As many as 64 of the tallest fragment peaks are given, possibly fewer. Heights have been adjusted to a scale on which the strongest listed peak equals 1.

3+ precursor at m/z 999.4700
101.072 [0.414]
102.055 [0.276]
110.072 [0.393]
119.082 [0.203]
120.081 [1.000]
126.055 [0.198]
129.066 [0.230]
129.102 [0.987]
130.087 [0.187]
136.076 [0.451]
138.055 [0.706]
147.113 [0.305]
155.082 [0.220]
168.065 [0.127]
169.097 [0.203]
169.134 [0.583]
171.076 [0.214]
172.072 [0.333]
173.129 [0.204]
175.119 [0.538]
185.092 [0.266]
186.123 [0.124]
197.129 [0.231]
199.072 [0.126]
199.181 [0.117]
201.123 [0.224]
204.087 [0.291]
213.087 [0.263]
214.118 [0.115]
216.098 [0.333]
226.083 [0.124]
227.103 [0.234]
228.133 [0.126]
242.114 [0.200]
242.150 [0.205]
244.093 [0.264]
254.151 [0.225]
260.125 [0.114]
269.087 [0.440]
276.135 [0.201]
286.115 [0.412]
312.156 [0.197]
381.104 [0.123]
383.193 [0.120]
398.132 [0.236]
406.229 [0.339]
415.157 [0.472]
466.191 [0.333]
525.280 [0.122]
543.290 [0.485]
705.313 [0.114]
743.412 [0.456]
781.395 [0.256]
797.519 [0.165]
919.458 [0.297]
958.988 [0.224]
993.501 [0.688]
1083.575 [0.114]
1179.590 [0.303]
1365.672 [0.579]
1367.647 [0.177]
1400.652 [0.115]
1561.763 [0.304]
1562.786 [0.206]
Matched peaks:
ion	m/z
y1 +K	147.113
y4 +STA	406.229
y5 +H	543.290
y7 +SI	743.412
y9 +SY	993.501
y11 +SV	1179.590
y13 +GE	1365.672
y15(2+) +PV	781.395
b2 +NG	172.072
b3 +N	286.115
b4 +E	415.157
y1-H2O	129.102
y1-NH3	130.087
y2-NH3	201.123
y5-H2O	525.280
b3-NH3	269.087
b4-NH3	398.132
int. PV-CO	169.134
int. DP-CO	185.092
int. NV-CO	186.123
int. PV	197.129
int. DP	213.087
int. NV	214.118
int. TN	216.098
int. NE-H2O	226.083
int. STA-H2O	242.114
int. NE	244.093
int. PVG	254.151
int. STA	260.125
int. FQ	276.135
int. VDP	312.156
int. PVGE	383.193
imm Q	101.072
imm E	102.055
imm H	110.072
imm F	120.081
imm Y	136.076
Hits: {"NGNELSDFQTNVDPVGESVSYSIHSTAK at M+1": "90%"}
Molecular formula: C127H195N35O49 | Calculated monoisotopic mass: 2994.3843 Da | Backbone bonds with an ion: 11 of 27 | Protein match: Tyrosine-protein phosphatase non-receptor type substrate 1 (SIRPA, P78324) | Observed mass: 2995.388 Da (M+1 peak) | Residues the ladder does not order: N1-G2, L5-D13, P14-V15, G16-E17, S18-V19, S20-Y21, S22-I23, S25-A27

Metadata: Taxonomy: Homo sapiens. Recorded for this sample: material: peripheral blood mononuclear cells; treatment: untreated control; extract: cytoplasmic proteins; method: LC-MS/MS, Q Exactive. Proteolysis: trypsin. Fragmented using HCD.